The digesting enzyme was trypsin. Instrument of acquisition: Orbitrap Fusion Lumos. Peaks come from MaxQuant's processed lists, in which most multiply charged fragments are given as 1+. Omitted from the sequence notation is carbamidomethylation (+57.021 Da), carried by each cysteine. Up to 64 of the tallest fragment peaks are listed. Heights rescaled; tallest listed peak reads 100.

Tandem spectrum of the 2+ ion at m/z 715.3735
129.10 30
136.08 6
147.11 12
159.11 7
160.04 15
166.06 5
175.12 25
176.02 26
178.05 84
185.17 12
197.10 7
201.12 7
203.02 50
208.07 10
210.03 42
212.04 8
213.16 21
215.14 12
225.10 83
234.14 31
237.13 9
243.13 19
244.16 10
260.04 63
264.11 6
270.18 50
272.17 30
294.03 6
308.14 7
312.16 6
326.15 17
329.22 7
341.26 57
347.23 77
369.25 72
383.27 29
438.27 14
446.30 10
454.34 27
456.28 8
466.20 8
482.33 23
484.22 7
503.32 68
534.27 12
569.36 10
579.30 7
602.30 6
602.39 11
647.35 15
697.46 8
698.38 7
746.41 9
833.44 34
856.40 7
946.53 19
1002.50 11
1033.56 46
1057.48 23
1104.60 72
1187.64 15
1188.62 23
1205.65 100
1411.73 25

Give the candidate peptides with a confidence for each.
SHTASLSVLASNSR
Confidence: very high

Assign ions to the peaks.
ion	m/z
y1+	175.12
a2+	197.10
b2+	225.10
b3-H2O+	308.14
b3+	326.15
b5-H2O+	466.20
b5+	484.22
y5+	534.27
b6-H2O+	579.30
y6+	647.35
y7+	746.41
y8+	833.44
y9+	946.53
y10+	1033.56
y11+	1104.60
y12-H2O+	1187.64
y12-NH3+	1188.62
y12+	1205.65